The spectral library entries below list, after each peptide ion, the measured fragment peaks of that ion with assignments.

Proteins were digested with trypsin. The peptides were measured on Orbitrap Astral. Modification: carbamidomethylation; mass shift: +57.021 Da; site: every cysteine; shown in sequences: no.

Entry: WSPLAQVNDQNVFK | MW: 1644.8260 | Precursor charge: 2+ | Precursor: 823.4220
(120.08 : 172) = F immonium;
(129.10 : 196) = y(1)-H2O;
(147.11 : 190) = y(1);
(183.15 : 334) = int(PL-CO);
(211.14 : 296) = int(PL);
(282.18 : 155) = int(PLA);
(294.18 : 213) = y(2);
(369.21 : 137) = int(SPLA);
(458.22 : 190);
(535.29 : 405);
(543.27 : 130);
(678.35 : 136) = y(12)-NH3++;
(686.86 : 1000) = y(12)++;
(730.38 : 134) = y(13)++;
(764.41 : 180) = b(7)-H2O;
(864.42 : 377) = y(7);
(963.49 : 317) = y(8);
(1091.55 : 222) = y(9);
(1162.58 : 369) = y(10);
(1194.02 : 159);
(1372.72 : 131) = y(12)
Assignment confidence: 99%

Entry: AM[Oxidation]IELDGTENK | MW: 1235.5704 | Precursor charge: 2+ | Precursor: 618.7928
(129.10 : 192) = y(1)-H2O;
(138.05 : 843);
(155.08 : 244) = b(2)-CH4SO;
(202.05 : 418);
(219.08 : 1000) = b(2);
(261.16 : 156) = y(2);
(548.27 : 284) = y(5);
(586.79 : 201) = prec-CH4SO++;
(776.38 : 346) = y(7);
(905.42 : 306) = y(8);
(1018.50 : 647) = y(9)
Assignment confidence: 99%